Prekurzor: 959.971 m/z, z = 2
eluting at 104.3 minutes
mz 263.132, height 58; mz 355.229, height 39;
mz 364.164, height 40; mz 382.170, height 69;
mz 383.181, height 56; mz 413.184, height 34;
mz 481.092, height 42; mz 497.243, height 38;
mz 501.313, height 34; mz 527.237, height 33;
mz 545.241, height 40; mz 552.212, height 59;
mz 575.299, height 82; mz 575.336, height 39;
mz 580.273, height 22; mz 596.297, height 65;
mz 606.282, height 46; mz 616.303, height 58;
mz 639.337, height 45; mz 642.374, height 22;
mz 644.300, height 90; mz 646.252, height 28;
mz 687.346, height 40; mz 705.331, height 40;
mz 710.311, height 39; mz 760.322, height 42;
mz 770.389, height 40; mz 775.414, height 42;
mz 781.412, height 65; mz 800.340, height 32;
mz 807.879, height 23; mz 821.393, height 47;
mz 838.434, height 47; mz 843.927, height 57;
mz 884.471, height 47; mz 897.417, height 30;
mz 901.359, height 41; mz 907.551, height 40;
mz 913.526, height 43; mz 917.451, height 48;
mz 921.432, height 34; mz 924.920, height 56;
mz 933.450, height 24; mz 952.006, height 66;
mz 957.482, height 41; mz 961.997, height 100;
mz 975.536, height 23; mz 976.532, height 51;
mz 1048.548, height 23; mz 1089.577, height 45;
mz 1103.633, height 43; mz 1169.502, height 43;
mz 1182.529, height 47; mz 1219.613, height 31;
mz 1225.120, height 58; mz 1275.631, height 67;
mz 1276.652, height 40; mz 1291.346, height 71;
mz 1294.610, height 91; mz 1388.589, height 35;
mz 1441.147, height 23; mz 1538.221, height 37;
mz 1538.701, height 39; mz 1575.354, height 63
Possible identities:
  SFFYVGDQSLTVDIEAK (confidence 0.90)
Elemental formula: C88H131N19O29
Explained intensity: 16%
Backbone bonds with an ion: 6 of 16
From protein: Complement C3-like (LOC113097363, A0A6P6PBH0)
Position in protein: 241-257
Neutral mass: 1917.927 Da
Annotation: y5 (575.299) | y7 (775.414) | y9 (975.536) | y12 (1275.631) | b3 (382.170) | b4 (545.241) | b5 (644.300) | b3-H2O (364.164) | b4-H2O (527.237)

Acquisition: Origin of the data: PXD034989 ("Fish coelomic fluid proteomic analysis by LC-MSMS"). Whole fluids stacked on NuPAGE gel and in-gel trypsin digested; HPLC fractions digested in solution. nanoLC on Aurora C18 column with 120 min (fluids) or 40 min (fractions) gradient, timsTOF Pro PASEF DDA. enzyme=trypsin. Spectra were acquired on timsTOF Pro.